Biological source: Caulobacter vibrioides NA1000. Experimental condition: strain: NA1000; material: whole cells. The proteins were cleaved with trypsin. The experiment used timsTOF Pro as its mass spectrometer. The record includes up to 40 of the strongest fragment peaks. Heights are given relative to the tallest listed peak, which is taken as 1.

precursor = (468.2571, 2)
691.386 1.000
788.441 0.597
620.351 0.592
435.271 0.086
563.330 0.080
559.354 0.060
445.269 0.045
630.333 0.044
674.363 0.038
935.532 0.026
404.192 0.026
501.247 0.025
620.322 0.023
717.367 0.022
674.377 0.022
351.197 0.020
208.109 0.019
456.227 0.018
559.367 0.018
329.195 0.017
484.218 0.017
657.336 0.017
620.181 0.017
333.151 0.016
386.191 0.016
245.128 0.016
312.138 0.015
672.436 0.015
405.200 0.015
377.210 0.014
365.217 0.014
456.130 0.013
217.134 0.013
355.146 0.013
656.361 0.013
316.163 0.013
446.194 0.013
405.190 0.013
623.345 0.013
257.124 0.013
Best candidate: FPAGQFIR
Match probability: 0.99
Chemical formula: C45H66N12O10 | Bond coverage: 5 of 7 | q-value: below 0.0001 | Protein's organism: Caulobacter vibrioides
Marked peaks: a(2) = 217.134 | b(2) = 245.128 | internal AGQ = 257.124 | b(3) = 316.163 | internal AGQF = 404.192 | y(3) = 435.271 | b(5)-NH3 = 484.218 | b(5) = 501.247 | y(4) = 563.330 | y(5) = 620.351 | y(6)-NH3 = 674.363 | y(6) = 691.386 | y(7) = 788.441